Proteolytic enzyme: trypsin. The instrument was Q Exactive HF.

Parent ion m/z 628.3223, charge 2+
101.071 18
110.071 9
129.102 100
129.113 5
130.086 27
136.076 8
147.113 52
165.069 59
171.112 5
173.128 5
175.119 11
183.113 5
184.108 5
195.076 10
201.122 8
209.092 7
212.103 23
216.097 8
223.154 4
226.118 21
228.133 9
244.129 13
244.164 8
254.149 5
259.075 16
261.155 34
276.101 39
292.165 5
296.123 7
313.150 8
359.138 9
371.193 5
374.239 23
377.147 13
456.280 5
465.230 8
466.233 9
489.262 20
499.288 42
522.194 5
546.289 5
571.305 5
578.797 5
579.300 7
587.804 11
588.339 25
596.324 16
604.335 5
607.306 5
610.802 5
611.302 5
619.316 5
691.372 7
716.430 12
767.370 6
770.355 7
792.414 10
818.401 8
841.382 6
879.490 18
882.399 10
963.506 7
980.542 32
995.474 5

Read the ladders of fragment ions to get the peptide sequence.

Precursor neutral mass is 1254.630 Da (m/z 628.3223, charge state 2+).

The y series is read from the C-terminus and starts from water plus a proton (19.018):
y1 147.113: +128.095 = K
y2 261.155: +114.042 = N
y3 374.239: +113.084 = L/I
y4 489.262: +115.023 = D
y5 588.339: +99.077 = V
y6 716.430: +128.091 = K
y7 879.490: +163.060 = Y
y8 980.542: +101.052 = T
MH+ minus the last y ion: 275.10 = tentatively M(+15.99) + Q, order unknown

b series (read from the N-terminus; start 1.007, a proton):
b2 276.101: +275.094 = tentatively M(+15.99) + Q, order unknown
b3 377.147: +101.046 = T
b ion 767.370: +390.223 = a stretch that the mass alone does not identify
b ion 882.399: +115.029 = D
b ion 995.474: +113.075 = L/I
The gap from the last b ion to the whole peptide (MH+, less water) is 242.15, which corresponds to tentatively K + N, order unknown

Reading, N- to C-terminus: <275.094>TYKVDLNK (unresolved stretches are given as masses). L = Leu or Ile.

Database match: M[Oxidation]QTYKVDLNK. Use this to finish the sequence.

275.094 Da is M[Oxidation]Q, whose residues add up to 275.094.
Total: 1254.628 Da calculated, 1254.630 Da from the precursor.

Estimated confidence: 99%
What each peak is: immonium Q at 101.071, y1-H2O+ at 129.102, y1-NH3+ at 130.086, immonium Y at 136.076, y1+ at 147.113, b2-CH4SO+ at 212.103, LN internal at 228.133, y2-NH3+ at 244.129, b2-NH3+ at 259.075, y2+ at 261.155, b2+ at 276.101, YK internal at 292.165, b3-CH4SO+ at 313.150, b3-H2O+ at 359.138, y3+ at 374.239, b3+ at 377.147, KVDL internal at 456.280, y4+ at 489.262, b4-H2O+ at 522.194, y9-NH3++ at 546.289, y5-NH3+ at 571.305, y5+ at 588.339, p-CH4SO++ at 596.324, p-H2O++ at 619.316, y6+ at 716.430, b6+ at 767.370, b7-CH4SO+ at 818.401, y7+ at 879.490, b7+ at 882.399, y8-NH3+ at 963.506, y8+ at 980.542, b8+ at 995.474